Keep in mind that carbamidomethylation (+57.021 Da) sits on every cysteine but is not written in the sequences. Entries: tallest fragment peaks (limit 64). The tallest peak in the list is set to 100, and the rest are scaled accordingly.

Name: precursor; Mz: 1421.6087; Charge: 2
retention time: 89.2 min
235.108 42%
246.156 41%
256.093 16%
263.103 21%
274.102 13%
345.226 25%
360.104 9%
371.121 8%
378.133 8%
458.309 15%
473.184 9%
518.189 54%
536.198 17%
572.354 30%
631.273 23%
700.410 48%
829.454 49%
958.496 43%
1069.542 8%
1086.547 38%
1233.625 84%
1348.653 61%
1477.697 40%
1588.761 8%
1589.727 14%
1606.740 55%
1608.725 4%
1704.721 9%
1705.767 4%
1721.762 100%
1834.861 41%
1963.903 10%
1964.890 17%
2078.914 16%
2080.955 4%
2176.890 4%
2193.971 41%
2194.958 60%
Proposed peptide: DFDGTIDDEIDEEDFQEEQNLVAR
Probability: 0.99
Mods: none; Theoretical neutral mass: 2841.2101 Da; Error: -2.5 ppm; Intensity explained: 97%; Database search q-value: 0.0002
Fragment annotation:
235.108 → a2
246.156 → y2
256.093 → int(DGT-H2O)
263.103 → b2
274.102 → int(DGT)
345.226 → y3
360.104 → int(DDE)
378.133 → b3
458.309 → y4
518.189 → b5-H2O
536.198 → b5
572.354 → y5
631.273 → b6-H2O
700.410 → y6
829.454 → y7
958.496 → y8
1069.542 → y9-NH3
1086.547 → y9
1233.625 → y10
1348.653 → y11
1477.697 → y12
1589.727 → y13-NH3
1606.740 → y13
1704.721 → y14-NH3
1721.762 → y14
1834.861 → y15
1963.903 → y16
1964.890 → y16 M+1
2078.914 → y17
2176.890 → y18-NH3
2193.971 → y18
2194.958 → y18 M+1

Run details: Organism of origin: Arabidopsis thaliana. Experimental condition: strain: Col-0; material: roots; treatment: naphthyl acetic acid; dose: 5 µM; time: 3 days after treatment (17 days growth); medium: 0.3x Murashige and Skoog, 1% sucrose, liquid; extract: anti-GFP co-immunoprecipitation of crosslinked microsomes. Proteolysis: trypsin. Spectra were acquired on Q Exactive.